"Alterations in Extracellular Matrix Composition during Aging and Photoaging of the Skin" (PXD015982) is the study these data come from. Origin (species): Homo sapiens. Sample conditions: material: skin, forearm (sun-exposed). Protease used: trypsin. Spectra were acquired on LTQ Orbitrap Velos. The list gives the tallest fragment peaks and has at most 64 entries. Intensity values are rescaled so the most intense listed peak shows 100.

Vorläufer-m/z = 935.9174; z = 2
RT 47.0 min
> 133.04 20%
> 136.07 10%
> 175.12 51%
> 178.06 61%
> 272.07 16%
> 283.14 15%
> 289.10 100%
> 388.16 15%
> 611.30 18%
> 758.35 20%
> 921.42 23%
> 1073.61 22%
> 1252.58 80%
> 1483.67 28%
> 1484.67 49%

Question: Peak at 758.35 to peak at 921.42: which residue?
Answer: Measured gap 163.07 versus residue mass 163.06: a match to tyrosine (Y).

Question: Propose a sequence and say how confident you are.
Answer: C(cam)QVSGSPPHYFYWSR, probability 0.99

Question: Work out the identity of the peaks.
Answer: a1 (133.04); imm(Y) (136.07); y1 (175.12); b2-NH3 (272.07); b2 (289.10); b3 (388.16); y4 (611.30); y5 (758.35); y6 (921.42); y9 (1252.58); y12 (1483.67); y12 isotope (1484.67)

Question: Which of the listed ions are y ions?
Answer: y1, y4, y5, y6, y9 and y12.